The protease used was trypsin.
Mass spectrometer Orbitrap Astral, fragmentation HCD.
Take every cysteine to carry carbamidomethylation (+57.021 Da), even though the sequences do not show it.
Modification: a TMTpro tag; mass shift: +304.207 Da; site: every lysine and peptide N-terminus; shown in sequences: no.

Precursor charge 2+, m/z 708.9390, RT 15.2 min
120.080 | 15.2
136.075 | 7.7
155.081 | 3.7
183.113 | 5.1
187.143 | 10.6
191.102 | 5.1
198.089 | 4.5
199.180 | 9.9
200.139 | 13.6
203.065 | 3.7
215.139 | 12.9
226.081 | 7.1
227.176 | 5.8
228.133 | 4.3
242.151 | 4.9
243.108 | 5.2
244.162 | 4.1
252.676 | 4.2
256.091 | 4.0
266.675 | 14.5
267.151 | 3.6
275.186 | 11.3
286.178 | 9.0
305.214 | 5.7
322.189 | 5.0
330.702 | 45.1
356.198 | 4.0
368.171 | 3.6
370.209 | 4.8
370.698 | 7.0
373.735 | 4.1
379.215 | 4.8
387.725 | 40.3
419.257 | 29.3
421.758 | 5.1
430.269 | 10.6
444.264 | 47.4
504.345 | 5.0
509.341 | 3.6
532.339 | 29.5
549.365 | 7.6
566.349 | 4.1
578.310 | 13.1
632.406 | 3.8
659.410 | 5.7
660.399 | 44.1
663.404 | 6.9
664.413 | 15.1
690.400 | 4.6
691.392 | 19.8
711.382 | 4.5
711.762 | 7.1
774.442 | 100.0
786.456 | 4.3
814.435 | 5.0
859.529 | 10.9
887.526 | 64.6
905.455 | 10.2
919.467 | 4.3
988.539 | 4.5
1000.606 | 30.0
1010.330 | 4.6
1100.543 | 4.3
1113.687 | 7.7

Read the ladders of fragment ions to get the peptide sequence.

Precursor m/z 708.9390, charge 2+, neutral mass 1415.863 Da.

b series, read from the N-terminus, starting from a proton (1.007):
b1 419.257: +418.250 = N with the terminal +304.21
b2 532.339: +113.082 = L/I
b3 660.399: +128.060 = Q
b4 774.442: +114.043 = N
b5 887.526: +113.084 = L/I
b6 1000.606: +113.080 = L/I
b7 1113.687: +113.081 = L/I
From the last b ion to the whole peptide (MH+, less water): 285.17 = residues left unassigned

Result: NLQNLLL<gap 285.17>, incomplete where a mass is shown. L stands for leucine or isoleucine, which have the same mass.

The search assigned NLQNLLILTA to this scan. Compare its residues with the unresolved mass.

Gap 285.17 -> LTA (285.169)
The whole peptide comes to 1415.867 Da, against 1415.863 measured.

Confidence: very strong
Ion assignments:
187.14 → internal LT-CO
191.10 → y2
199.18 → internal LL-CO
200.14 → internal NL-CO
215.14 → internal LT
227.18 → internal LL
228.13 → internal NL
242.15 → internal LQ
243.11 → internal QN
286.18 → y3-H2O
305.21 → cleaved tag
419.26 → b1
504.35 → a2
532.34 → b2
632.41 → a3
660.40 → b3
774.44 → b4
859.53 → a5
887.53 → b5
1000.61 → b6
1113.69 → b7